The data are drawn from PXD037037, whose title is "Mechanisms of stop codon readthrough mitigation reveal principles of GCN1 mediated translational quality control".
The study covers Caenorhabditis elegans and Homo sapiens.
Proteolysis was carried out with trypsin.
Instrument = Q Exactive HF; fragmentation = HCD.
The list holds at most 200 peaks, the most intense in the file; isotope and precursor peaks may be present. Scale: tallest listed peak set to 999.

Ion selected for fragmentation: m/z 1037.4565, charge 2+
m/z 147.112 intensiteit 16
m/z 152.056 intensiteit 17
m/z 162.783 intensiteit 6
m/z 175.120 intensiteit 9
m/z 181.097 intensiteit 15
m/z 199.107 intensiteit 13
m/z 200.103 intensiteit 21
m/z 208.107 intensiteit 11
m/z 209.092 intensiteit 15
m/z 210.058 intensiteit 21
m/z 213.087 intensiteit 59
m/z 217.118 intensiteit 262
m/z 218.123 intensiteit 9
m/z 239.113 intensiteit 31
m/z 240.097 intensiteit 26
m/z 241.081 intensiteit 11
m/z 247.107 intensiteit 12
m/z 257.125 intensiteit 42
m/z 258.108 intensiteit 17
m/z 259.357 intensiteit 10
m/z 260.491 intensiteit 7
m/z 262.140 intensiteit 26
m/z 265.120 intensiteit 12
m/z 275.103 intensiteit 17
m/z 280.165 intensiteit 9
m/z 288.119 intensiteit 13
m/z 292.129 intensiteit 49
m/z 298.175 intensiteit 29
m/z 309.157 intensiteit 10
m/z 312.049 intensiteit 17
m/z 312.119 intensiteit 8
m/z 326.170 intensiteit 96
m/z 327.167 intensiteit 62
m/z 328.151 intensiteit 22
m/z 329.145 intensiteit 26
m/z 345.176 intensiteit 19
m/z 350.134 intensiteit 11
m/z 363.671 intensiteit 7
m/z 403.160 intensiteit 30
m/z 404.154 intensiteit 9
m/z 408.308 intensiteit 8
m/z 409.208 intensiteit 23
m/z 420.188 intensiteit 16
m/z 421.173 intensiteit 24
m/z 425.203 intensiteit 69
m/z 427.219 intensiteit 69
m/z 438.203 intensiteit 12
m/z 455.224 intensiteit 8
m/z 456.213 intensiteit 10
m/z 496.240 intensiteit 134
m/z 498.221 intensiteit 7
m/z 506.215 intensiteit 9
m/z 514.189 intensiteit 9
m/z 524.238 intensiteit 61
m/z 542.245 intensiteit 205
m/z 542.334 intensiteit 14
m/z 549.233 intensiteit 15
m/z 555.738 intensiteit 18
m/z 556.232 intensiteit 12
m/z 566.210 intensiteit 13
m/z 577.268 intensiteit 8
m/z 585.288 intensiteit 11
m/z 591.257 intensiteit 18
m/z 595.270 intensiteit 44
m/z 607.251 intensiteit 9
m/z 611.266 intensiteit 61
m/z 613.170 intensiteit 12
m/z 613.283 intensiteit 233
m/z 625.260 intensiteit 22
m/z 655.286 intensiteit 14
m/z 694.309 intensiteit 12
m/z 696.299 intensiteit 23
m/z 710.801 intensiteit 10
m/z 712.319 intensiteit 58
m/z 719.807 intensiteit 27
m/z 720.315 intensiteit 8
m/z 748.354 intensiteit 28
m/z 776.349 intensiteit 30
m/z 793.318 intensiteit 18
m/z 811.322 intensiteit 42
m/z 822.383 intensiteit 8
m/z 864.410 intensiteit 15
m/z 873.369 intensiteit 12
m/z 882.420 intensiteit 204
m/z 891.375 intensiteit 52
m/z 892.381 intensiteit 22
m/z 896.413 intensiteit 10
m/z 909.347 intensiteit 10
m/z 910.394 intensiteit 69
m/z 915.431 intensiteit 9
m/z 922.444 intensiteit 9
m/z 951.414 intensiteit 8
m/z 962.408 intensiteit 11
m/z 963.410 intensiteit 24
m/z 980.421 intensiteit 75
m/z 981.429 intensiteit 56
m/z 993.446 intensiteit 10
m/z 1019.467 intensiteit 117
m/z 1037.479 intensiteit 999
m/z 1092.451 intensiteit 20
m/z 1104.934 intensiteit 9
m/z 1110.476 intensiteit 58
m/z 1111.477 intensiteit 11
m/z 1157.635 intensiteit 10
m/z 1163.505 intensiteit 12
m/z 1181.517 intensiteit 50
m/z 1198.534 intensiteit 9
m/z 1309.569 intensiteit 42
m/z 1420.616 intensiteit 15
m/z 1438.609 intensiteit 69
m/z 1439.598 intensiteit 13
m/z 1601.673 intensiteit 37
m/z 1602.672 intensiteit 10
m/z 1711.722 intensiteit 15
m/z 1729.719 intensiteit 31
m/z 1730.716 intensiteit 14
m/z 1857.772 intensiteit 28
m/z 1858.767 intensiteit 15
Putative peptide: EETGAHADVAEAQEYQQPT (confident)
Elemental formula: C86H128N24O36; Calculated mass: 2072.8923 Da; Error: +3.0 ppm; Cleavages seen: 11 of 18; Observed mass: 2072.898 Da; Peptide ends: one end was not made by the enzyme; Residues whose order the peaks leave open: E1-H6, A10-E11, P18-T19
Interpreted peaks: 199.11 [y2-H2O] | 217.12 [y2] | 218.12 [y2 isotope] | 241.08 [b2-H2O] | 288.12 [int(ETG)] | 327.17 [y3-H2O] | 328.15 [y3-NH3] | 329.15 [int(EAQ)] | 345.18 [y3] | 403.16 [int(QEY-H2O)] | 420.19 [int(YQQ)] | 421.17 [int(QEY)] | 455.22 [y4-H2O] | 456.21 [y4-NH3] | 549.23 [int(QEYQ)] | 555.74 [b11++] | 591.26 [b12++] | 607.25 [b6-H2O] | 625.26 [b6] | 655.29 [b13++] | 696.30 [b7] | 710.80 [b14-H2O++] | 719.81 [b14++] | 720.32 [b14++ isotope] | 793.32 [b8-H2O] | 811.32 [b8] | 910.39 [b9] | 963.41 [b10-H2O] | 1092.45 [b11-H2O] | 1110.48 [b11] | 1111.48 [b11 isotope] | 1163.51 [b12-H2O] | 1181.52 [b12] | 1309.57 [b13] | 1420.62 [b14-H2O] | 1438.61 [b14] | 1601.67 [b15] | 1602.67 [b15 isotope] | 1711.72 [b16-H2O] | 1729.72 [b16] | 1730.72 [b16 isotope] | 1857.77 [b17] | 1858.77 [b17 isotope]